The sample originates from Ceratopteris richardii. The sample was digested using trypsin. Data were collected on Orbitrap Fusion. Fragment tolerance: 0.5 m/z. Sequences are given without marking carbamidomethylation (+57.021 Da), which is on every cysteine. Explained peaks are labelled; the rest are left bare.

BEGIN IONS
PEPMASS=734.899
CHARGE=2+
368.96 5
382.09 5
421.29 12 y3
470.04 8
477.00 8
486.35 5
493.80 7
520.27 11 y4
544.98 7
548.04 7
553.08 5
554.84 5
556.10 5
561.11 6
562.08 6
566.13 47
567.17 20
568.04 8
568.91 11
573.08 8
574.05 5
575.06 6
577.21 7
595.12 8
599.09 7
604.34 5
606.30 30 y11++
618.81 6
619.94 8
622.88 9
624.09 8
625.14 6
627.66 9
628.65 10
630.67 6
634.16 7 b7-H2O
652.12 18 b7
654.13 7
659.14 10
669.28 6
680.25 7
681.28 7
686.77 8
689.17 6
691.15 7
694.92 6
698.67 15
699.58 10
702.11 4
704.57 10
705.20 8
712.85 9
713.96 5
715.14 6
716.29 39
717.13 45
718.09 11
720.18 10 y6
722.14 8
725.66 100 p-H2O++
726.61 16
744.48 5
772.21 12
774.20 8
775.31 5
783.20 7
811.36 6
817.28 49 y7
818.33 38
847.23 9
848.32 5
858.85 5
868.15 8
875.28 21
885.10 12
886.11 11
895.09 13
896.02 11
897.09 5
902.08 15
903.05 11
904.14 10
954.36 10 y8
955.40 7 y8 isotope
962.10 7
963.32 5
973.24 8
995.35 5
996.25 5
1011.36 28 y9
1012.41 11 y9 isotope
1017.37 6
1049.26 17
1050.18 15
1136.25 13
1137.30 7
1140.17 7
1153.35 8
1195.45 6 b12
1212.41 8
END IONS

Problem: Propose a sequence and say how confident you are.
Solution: ASVAEGHPTVVFVR
Confidence: secure

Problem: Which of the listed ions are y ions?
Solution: y3, y4, y6, y7, y8, y9 and y11.

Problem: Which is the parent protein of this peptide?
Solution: NmrA-like domain-containing protein (KP509_04G042100, A0A8T2USD5), residues 85 to 98.

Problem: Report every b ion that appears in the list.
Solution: b7 and b12.